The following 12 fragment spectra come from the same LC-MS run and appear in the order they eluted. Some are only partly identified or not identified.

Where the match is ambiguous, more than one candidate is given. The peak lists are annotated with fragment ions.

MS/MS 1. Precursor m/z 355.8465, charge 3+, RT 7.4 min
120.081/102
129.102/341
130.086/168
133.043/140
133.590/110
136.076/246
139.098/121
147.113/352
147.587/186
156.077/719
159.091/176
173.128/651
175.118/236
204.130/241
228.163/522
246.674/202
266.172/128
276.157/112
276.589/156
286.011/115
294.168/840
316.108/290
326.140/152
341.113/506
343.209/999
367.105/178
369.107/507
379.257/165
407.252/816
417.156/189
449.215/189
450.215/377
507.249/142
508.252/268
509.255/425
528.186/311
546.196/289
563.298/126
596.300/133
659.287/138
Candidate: no confident match
Measured neutral mass: 1064.518 Da

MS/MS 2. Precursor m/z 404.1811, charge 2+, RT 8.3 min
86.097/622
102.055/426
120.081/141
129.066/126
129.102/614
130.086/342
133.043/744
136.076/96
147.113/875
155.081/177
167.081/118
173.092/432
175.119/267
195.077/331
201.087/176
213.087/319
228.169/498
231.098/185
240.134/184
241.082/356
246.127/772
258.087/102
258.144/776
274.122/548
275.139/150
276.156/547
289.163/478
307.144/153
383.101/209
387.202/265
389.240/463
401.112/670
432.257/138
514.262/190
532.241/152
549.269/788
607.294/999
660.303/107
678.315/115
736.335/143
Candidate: unidentified
Measured neutral mass: 806.348 Da

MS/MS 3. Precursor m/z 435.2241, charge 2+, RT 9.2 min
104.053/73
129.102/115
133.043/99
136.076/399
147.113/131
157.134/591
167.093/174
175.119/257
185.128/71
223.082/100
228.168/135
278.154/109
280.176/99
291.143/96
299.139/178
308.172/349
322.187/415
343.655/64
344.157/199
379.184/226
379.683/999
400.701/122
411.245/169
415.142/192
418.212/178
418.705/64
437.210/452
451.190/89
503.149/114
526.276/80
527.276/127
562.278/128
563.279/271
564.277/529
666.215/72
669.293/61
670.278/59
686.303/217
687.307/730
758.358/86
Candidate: no confident match
Measured neutral mass: 868.434 Da

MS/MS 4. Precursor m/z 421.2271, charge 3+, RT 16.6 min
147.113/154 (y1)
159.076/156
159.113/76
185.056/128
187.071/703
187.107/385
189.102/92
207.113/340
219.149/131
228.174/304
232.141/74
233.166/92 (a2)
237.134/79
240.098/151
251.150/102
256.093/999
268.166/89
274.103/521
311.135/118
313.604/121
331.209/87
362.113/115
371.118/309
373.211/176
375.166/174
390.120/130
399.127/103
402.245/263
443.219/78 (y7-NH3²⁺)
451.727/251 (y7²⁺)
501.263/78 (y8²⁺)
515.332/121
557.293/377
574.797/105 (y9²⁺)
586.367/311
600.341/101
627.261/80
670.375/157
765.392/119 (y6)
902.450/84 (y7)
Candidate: LFVHNDFNKK [0.85]
Modifications: none
Protein match: tryptase (LOC100067932, F6UD89)
Measured neutral mass: 1260.659 Da

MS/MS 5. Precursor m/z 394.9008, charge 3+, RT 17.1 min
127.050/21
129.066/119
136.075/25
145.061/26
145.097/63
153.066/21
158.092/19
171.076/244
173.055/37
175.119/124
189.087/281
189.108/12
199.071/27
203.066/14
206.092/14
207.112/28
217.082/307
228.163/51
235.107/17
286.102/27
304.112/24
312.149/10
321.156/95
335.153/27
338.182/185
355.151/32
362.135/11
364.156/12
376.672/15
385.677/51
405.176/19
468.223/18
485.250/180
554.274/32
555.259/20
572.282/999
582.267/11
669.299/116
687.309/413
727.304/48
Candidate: no reliable match
Measured neutral mass: 1181.681 Da

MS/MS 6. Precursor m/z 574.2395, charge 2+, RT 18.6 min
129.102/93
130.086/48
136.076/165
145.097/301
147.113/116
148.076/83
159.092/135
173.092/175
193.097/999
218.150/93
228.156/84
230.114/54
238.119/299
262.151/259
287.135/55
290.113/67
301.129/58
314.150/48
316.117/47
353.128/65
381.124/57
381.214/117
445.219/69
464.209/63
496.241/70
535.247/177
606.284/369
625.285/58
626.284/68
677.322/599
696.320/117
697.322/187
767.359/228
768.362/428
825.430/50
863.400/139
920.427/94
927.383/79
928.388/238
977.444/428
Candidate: no reliable match
Measured neutral mass: 1146.464 Da

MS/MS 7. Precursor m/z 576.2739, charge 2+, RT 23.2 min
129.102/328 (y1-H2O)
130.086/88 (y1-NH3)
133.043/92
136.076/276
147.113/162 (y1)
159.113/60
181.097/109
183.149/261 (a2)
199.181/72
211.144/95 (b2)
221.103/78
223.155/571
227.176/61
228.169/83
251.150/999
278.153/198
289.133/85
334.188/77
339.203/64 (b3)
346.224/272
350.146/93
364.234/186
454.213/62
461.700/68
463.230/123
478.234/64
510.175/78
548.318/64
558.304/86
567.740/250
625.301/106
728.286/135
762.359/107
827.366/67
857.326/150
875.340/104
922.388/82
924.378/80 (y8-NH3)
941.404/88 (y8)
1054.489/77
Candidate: LPQEMDFSGK [0.55] or PLQETEC(+57.02)KF [0.20]
Another sequence also explains some of the peaks.
Measured neutral mass: 1150.533 Da

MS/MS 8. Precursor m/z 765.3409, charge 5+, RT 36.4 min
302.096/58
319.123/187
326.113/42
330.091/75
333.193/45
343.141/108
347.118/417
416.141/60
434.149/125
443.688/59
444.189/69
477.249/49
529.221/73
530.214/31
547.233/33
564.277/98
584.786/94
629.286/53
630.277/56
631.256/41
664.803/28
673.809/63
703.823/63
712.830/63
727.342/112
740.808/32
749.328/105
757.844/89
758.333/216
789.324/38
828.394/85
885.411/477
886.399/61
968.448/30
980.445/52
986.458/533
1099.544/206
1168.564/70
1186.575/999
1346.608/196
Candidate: unassigned
Measured neutral mass: 3821.668 Da

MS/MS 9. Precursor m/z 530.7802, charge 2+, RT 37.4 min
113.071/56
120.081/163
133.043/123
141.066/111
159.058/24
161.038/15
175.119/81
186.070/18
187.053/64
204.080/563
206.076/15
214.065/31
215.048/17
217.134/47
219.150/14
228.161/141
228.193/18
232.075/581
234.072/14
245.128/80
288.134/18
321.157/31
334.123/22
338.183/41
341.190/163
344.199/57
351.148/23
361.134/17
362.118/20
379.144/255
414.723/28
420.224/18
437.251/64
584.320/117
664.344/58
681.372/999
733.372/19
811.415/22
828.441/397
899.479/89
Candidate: no peptide assigned
Measured neutral mass: 1059.546 Da
Several fragments fit a peptide of similar m/z: C(+57.02)AFPFVYR, charge 2, m/z 530.26; its peaks: 175.119 [y1]; 232.075 [b2]; 338.183 [y2]; 379.144 [b3]; 437.251 [y3]; 584.320 [y4]; 681.372 [y5]; 828.441 [y6]; 899.479 [y7]

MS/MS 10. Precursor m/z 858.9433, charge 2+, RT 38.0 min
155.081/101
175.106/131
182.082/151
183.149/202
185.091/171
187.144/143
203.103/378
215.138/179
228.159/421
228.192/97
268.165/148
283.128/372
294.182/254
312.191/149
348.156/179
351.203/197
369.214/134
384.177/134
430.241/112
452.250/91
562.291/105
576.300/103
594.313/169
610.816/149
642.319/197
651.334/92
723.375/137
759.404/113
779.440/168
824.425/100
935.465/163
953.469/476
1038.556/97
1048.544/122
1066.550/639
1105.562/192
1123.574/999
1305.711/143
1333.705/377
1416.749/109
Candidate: unknown
Measured neutral mass: 1715.872 Da

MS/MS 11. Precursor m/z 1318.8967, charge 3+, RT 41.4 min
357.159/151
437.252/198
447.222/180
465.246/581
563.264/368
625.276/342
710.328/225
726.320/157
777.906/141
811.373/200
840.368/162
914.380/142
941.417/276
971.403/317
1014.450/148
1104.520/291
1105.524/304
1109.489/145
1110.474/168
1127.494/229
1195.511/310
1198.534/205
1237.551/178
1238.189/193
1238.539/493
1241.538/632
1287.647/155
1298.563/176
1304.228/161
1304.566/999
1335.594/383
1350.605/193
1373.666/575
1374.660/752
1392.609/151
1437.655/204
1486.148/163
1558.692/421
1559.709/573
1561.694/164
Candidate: none found
Measured neutral mass: 3953.668 Da

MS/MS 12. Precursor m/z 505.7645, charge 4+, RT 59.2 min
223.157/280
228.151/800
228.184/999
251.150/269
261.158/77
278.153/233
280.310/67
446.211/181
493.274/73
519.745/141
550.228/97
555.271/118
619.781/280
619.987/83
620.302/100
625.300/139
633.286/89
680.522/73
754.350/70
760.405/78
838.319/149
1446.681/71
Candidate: no confident match
Measured neutral mass: 2019.029 Da

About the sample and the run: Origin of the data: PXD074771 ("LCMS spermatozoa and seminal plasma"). Sample species: Equus caballus. Ejaculates separated into seminal plasma and sperm pellet; proteins digested and analysed by Vanquish nanoLC with Orbitrap Exploris 240 in DDA mode; Sequest HT search against horse UniProt proteome, 1% FDR. Recorded for this sample: material: seminal plasma. Protease for the digest: trypsin. Peptide fragmentation: HCD.